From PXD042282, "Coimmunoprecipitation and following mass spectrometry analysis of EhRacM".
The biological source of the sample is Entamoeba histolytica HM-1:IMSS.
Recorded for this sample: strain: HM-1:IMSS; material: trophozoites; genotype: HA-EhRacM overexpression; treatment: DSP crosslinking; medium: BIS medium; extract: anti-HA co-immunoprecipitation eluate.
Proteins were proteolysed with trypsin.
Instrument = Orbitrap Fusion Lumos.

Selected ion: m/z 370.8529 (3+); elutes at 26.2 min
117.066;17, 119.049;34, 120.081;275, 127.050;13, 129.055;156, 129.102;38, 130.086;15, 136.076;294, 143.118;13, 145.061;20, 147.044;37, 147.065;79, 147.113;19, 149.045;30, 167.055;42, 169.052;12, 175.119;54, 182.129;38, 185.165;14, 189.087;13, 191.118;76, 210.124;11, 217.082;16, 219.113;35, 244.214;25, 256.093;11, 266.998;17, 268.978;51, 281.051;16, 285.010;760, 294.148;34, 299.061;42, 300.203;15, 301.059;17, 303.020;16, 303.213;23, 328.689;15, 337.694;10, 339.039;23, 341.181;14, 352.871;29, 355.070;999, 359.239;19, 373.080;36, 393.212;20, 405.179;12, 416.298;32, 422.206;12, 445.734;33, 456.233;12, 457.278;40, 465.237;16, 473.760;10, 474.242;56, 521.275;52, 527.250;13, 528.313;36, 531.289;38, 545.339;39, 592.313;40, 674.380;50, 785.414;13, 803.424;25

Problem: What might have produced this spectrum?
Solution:
* YGSEEELKR (99%)

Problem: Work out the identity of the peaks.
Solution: 136.076 immonium Y, 175.119 y(1), 303.213 y(2), 328.689 y(5)-18^2, 337.694 y(5)^2, 393.212 y(6)-18^2, 416.298 y(3), 445.734 y(7)^2, 465.237 y(8)-18^2, 474.242 y(8)^2, 528.313 y(4)-17, 545.339 y(4), 674.380 y(5), 785.414 y(6)-18, 803.424 y(6)

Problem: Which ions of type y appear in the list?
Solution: y1, y2, y3, y4, y5, y6, y7 and y8.

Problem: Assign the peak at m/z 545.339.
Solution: The ion at m/z 545.339 is y(4), corresponding to the last 4 residues (ELKR), charge 1+.

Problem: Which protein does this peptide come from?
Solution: arginine--tRNA ligase (EHI_127020, C4LWX7), residues 180 to 188.

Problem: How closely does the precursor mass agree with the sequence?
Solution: The calculated value is m/z 370.8524, and the resulting error is +1.4 ppm.